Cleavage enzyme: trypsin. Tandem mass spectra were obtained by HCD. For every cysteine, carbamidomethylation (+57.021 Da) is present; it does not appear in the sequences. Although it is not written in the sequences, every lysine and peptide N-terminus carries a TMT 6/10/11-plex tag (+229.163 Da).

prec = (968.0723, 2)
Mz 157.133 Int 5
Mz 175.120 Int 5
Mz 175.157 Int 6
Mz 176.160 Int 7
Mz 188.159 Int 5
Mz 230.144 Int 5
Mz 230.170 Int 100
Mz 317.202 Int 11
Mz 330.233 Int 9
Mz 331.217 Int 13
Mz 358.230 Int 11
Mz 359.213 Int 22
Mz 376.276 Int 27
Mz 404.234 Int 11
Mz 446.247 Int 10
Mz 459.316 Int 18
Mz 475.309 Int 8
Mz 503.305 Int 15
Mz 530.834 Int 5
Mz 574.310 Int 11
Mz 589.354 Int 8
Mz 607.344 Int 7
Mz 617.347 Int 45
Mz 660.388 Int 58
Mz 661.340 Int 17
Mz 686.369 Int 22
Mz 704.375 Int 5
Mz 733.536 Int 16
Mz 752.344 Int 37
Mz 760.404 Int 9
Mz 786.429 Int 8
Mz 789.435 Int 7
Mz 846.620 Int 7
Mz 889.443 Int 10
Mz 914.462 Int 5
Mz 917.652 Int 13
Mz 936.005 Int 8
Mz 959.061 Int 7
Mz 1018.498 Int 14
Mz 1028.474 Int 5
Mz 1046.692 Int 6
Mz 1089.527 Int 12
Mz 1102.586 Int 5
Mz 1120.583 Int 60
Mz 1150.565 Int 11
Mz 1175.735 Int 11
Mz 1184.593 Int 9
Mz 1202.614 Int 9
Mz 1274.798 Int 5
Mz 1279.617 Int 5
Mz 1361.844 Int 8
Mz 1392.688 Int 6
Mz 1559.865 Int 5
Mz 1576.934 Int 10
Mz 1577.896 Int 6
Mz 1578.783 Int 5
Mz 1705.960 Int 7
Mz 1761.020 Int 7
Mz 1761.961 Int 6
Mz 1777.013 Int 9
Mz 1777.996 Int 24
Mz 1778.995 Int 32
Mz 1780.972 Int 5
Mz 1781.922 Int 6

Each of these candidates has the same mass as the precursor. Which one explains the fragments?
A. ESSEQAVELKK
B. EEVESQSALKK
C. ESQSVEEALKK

Candidate C.

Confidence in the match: confident, 99%
Labelled peaks: 376.276 (y1), 733.536 (y2), 846.620 (y3), 917.652 (y4), 1046.692 (y5), 1175.735 (y6), 1274.798 (y7), 1361.844 (y8), 1576.934 (y10), 359.213 (b1), 446.247 (b2), 574.310 (b3), 661.340 (b4), 760.404 (b5), 889.443 (b6), 1018.498 (b7), 1089.527 (b8), 1202.614 (b9), 1559.865 (b10), 1184.593 (b9-H2O), 331.217 (a1), 959.061 (precursor-H2O^2+), 230.170 (intact tag)